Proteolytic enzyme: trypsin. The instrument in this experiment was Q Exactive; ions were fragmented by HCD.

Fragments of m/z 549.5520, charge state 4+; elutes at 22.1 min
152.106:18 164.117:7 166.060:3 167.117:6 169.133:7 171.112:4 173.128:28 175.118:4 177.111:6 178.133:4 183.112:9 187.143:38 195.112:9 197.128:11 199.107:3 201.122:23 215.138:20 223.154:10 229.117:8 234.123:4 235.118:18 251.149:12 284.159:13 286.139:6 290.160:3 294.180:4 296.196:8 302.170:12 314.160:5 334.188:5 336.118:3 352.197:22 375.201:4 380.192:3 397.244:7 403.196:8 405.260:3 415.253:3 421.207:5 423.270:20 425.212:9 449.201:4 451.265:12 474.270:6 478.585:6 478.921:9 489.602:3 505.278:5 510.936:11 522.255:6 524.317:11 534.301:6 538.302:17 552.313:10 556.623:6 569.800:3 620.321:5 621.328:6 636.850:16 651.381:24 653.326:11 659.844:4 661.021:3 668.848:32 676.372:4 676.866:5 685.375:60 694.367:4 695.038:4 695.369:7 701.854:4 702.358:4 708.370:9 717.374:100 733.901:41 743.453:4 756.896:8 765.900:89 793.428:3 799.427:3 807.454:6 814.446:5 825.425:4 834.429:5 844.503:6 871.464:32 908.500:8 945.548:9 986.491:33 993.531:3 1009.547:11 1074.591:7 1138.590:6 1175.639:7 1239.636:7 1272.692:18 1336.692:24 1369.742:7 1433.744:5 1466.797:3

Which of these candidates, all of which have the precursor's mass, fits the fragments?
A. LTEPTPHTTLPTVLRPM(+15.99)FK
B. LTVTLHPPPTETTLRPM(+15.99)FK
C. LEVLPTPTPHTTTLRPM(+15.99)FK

B: LTVTLHPPPTETTLRPM(+15.99)FK. Match counts for b and y ions: 5 for A, 22 for B and 6 for C.

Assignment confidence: very high
Identified fragments: 187.143 [a2]; 197.128 [b2-H2O]; 215.138 [b2]; 284.159 [int(TVT-H2O)]; 294.180 [y2]; 296.196 [b3-H2O]; 302.170 [int(TVT)]; 334.188 [int(TLH-H2O)]; 352.197 [int(TLH)]; 397.244 [b4-H2O]; 415.253 [b4]; 451.265 [int(VTLH)]; 474.270 [y4-CH4SO]; 478.585 [y12³⁺]; 478.921 [y12³⁺ isotope]; 505.278 [y8²⁺]; 510.936 [y13³⁺]; 522.255 [int(PPPTE)]; 556.623 [y14³⁺]; 569.800 [y9²⁺]; 620.321 [y10²⁺]; 636.850 [y11-CH4SO²⁺]; 659.844 [y11-H2O²⁺]; 661.021 [y17³⁺]; 668.848 [y11²⁺]; 685.375 [y12-CH4SO²⁺]; 694.367 [y5]; 708.370 [y12-H2O²⁺]; 717.374 [y12²⁺]; 733.901 [y13-CH4SO²⁺]; 743.453 [y6-CH4SO]; 756.896 [y13-H2O²⁺]; 765.900 [y13²⁺]; 807.454 [y6]; 825.425 [y14-H2O²⁺]; 834.429 [y14²⁺]; 844.503 [y7-CH4SO]; 908.500 [y7]; 945.548 [y8-CH4SO]; 1009.547 [y8]; 1074.591 [y9-CH4SO]; 1138.590 [y9]; 1175.639 [y10-CH4SO]; 1239.636 [y10]; 1272.692 [y11-CH4SO]; 1336.692 [y11]; 1369.742 [y12-CH4SO]; 1433.744 [y12]; 1466.797 [y13-CH4SO]
Looks chimeric with: IDGYIISYR (2+), giving 175.118 [y1]; 229.117 [b2]; 286.139 [b3]; 425.212 [y3]; 449.201 [b4]; 651.381 [y5]; 814.446 [y6]; 871.464 [y7]; 986.491 [y8]